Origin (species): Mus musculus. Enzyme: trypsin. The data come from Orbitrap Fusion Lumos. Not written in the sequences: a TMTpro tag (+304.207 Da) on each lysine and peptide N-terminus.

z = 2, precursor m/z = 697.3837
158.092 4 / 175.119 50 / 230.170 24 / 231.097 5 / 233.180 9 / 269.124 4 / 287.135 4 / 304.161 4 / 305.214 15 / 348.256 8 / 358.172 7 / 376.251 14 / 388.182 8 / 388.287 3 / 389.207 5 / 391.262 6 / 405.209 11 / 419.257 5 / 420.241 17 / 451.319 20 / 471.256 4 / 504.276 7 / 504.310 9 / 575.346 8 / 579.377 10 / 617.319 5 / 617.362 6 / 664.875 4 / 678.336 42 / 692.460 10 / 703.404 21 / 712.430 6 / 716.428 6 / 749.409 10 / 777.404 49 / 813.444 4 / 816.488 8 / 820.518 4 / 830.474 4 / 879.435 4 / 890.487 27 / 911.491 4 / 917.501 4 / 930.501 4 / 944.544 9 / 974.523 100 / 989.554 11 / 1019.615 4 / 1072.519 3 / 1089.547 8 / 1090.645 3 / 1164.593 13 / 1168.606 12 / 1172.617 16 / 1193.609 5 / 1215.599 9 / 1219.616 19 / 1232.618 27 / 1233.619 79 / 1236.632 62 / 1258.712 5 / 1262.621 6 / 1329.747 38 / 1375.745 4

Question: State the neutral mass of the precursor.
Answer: 1392.753 Da, which is the difference m/z − 1.00728 multiplied by 2.

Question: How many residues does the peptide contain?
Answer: Length: 10 residues.

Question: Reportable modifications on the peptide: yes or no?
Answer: No.

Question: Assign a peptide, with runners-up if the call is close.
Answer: DGSNVIVTER
Probability correct: 0.99

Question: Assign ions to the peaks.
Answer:
158.092,y1-NH3
175.119,y1
287.135,y2-NH3
304.161,y2
305.214,whole tag
358.172,int. GSNV
388.182,y3-NH3
405.209,y3
420.241,b1
504.276,y4
617.362,y5
678.336,b4
716.428,y6
749.409,a5
777.404,b5
813.444,y7-NH3
830.474,y7
890.487,b6
917.501,y8
974.523,y9
989.554,b7

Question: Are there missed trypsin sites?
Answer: Zero missed sites.

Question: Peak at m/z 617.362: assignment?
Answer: That peak, m/z 617.362, is y5: the last 5 residues (IVTER), charge 1+.

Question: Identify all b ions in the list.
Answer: b1, b4, b5, b6 and b7.